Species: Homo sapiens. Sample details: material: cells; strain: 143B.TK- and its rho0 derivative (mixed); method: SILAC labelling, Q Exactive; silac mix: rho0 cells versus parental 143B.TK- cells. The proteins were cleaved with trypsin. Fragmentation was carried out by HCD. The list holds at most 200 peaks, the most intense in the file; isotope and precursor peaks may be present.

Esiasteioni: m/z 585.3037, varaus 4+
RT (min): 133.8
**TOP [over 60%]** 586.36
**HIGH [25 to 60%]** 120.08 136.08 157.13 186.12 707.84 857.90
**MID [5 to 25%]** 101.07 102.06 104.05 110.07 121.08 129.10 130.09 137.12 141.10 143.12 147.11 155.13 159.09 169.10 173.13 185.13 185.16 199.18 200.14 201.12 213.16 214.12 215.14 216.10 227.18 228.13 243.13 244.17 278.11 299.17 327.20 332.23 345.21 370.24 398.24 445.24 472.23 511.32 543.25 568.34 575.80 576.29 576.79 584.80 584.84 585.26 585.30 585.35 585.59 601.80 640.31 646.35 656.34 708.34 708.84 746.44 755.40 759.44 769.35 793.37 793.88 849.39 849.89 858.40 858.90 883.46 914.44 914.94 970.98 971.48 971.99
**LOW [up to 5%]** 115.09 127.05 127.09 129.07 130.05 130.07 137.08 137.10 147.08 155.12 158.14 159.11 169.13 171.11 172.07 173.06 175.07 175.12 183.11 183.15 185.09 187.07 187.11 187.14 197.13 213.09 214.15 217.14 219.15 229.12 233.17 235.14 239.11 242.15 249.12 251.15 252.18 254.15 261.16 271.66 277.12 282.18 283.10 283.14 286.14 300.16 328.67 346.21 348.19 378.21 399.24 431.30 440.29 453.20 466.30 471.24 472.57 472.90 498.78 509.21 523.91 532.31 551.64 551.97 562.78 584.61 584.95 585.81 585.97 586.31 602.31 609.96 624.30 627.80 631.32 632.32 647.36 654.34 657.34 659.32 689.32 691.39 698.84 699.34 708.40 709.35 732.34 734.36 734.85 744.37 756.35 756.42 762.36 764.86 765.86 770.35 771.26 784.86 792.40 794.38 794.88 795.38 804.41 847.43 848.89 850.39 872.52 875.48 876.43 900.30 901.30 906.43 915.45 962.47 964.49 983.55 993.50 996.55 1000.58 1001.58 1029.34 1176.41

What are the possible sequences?
AINVLLEGNPDTHSWEMVGKK
Match probability: 99%

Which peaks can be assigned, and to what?
m/z 147.11: y1 +K
m/z 332.23: y3 +GK
m/z 431.30: y4 +V
m/z 964.49: y8
m/z 601.80: y10++ +TH
m/z 659.32: y11++ +D
m/z 707.84: y12++ +P
m/z 472.23: y12+++
m/z 764.86: y13++ +N
m/z 793.37: y14++ +G
m/z 857.90: y15++ +E
m/z 914.44: y16++ +L
m/z 609.96: y16+++
m/z 970.98: y17++ +L
m/z 185.13: b2 +AI
m/z 299.17: b3 +N
m/z 398.24: b4 +V
m/z 511.32: b5 +L
m/z 129.10: y1-H2O
m/z 130.09: y1-NH3
m/z 698.84: y12-H2O++
m/z 756.35: y13-NH3++
m/z 784.86: y14-NH3++
m/z 848.89: y15-H2O++
m/z 849.39: y15-NH3++
m/z 962.47: y17-NH3++
m/z 157.13: a2
m/z 370.24: a4
m/z 585.30: precursor++++
m/z 300.16: int(LEG)
m/z 327.20: int(INV)
m/z 102.06: immonium E
m/z 104.05: immonium M
m/z 110.07: immonium H
m/z 159.09: immonium W
m/z 158.14: a2 isotope
m/z 399.24: b4 isotope
m/z 472.57: y12+++ isotope
m/z 472.90: y12+++ 2nd isotope
m/z 602.31: y10++ isotope
m/z 699.34: y12-H2O++ isotope
m/z 708.34: y12++ isotope
m/z 708.84: y12++ 2nd isotope
m/z 709.35: y12++ 3rd isotope
m/z 793.88: y14++ isotope
m/z 794.38: y14++ 2nd isotope
m/z 794.88: y14++ 3rd isotope
m/z 849.89: y15-NH3++ isotope
m/z 850.39: y15-NH3++ 2nd isotope
m/z 858.40: y15++ isotope
m/z 858.90: y15++ 2nd isotope
m/z 914.94: y16++ isotope
m/z 915.45: y16++ 2nd isotope
m/z 971.48: y17++ isotope
m/z 971.99: y17++ 2nd isotope